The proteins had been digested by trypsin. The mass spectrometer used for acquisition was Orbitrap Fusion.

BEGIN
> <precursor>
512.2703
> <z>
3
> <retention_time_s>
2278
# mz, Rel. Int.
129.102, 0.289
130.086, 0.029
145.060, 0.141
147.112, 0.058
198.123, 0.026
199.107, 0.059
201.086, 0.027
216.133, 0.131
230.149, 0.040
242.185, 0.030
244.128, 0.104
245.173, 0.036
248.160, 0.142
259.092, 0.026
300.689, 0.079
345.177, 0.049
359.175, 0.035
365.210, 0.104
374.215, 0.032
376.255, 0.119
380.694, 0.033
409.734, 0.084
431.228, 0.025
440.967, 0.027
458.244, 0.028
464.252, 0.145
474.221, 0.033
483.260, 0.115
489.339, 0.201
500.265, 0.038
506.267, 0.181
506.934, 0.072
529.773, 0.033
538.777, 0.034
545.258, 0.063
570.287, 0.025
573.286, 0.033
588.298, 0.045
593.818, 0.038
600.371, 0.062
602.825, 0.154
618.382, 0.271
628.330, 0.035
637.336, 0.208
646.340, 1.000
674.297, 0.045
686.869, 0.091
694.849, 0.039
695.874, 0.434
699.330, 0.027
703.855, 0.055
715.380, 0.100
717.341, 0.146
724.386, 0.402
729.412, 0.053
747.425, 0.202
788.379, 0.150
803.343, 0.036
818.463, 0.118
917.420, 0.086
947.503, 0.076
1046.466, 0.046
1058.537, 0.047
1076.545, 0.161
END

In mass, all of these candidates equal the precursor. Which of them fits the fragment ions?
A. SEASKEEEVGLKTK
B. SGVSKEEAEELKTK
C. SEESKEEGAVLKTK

B fits best.

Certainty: 0.99
Assignments: 129.102 (y1-H2O), 130.086 (y1-NH3), 145.060 (b2), 147.112 (y1), 201.086 (int(EA)), 216.133 (a3), 230.149 (y2-H2O), 242.185 (int(LK)), 244.128 (b3), 245.173 (y4²⁺), 248.160 (y2), 259.092 (int(EE)), 300.689 (y5-H2O²⁺), 345.177 (int(SKE)), 359.175 (b7²⁺), 365.210 (y6-H2O²⁺), 374.215 (y6²⁺), 376.255 (y3), 409.734 (y7²⁺), 431.228 (y11³⁺), 464.252 (y12³⁺), 474.221 (int(SKEE)), 483.260 (y13³⁺), 489.339 (y4), 506.267 (p-H2O³⁺), 529.773 (y9-H2O²⁺), 538.777 (y9²⁺), 570.287 (b6-H2O), 588.298 (b6), 593.818 (y10-H2O²⁺), 600.371 (y5-H2O), 602.825 (y10²⁺), 618.382 (y5), 637.336 (y11-H2O²⁺), 646.340 (y11²⁺), 686.869 (y12-H2O²⁺), 694.849 (b13²⁺), 695.874 (y12²⁺), 699.330 (b7-H2O), 715.380 (y13-H2O²⁺), 717.341 (b7), 724.386 (y13²⁺), 729.412 (y6-H2O), 747.425 (y6), 788.379 (b8), 818.463 (y7), 917.420 (b9), 947.503 (y8), 1046.466 (b10), 1058.537 (y9-H2O), 1076.545 (y9)